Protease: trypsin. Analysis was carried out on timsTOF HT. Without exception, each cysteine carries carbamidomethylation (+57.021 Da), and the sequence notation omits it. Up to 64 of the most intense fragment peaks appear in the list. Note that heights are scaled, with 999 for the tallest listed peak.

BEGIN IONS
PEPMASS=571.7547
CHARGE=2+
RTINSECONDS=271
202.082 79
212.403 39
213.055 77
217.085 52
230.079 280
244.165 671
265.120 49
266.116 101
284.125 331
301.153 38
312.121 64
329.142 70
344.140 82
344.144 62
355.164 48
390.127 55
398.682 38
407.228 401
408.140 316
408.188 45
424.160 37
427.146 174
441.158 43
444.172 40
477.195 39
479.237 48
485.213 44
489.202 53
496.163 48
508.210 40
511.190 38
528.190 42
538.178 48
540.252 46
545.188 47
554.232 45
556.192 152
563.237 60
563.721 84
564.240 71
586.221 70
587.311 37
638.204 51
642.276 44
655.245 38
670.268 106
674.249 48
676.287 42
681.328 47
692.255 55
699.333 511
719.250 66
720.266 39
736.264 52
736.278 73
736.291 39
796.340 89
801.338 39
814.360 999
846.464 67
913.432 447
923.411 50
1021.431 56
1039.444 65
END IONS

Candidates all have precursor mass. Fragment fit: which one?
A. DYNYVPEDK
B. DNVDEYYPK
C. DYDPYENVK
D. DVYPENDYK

It's B: DNVDEYYPK.

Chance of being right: 99%
Annotation: {"202.082": "a(2)", "230.079": "b(2)", "244.165": "y(2)", "301.153": "a(3)", "312.121": "b(3)-NH3", "329.142": "b(3)", "344.144": "int(VDE)", "390.127": "int(DEY-H2O)", "398.682": "y(6)-H2O++", "407.228": "y(3)", "408.140": "int(DEY)", "427.146": "b(4)-NH3", "444.172": "b(4)", "556.192": "b(5)-NH3", "563.237": "precursor-NH3++", "681.328": "y(5)-H2O", "699.333": "y(5)", "719.250": "b(6)-NH3", "736.278": "b(6)", "814.360": "y(6)", "913.432": "y(7)"}